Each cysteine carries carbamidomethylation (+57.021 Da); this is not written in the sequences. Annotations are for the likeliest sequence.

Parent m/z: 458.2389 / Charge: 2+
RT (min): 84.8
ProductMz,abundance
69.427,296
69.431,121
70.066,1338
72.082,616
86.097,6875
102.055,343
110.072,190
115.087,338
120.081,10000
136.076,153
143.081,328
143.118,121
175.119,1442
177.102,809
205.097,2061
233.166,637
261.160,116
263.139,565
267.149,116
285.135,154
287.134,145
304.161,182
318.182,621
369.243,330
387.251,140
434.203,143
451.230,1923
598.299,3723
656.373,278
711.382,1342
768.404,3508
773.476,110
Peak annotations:
y1	175.12
y2	304.16
y3	451.23
y4	598.30
y5	711.38
y6	768.40
b2	205.10
b3	318.18
y2-NH3	287.13
y3-NH3	434.20
a2	177.10
int LF-CO	233.17
int LF	261.16
L/I immonium	86.10
E immonium	102.06
F immonium	120.08
Possible sequences:
* FGLFFER (99%)
PTMs: none
Calculated monoisotopic mass: 914.4650 Da
Precursor error: -2.0 ppm
Explained intensity: 87%
Backbone bonds with an ion: 6 of 6
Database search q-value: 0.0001
Neutral mass: 914.463 Da
Order not fixed by the main ion series: none

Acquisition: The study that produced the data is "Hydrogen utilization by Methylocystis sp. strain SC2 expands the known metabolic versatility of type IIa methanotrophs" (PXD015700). The sample was taken from Methylocystis hydrogenophila. Sample details: strain: SC2; material: cells. Peptides were generated by digestion with trypsin. Data were collected on Q Exactive.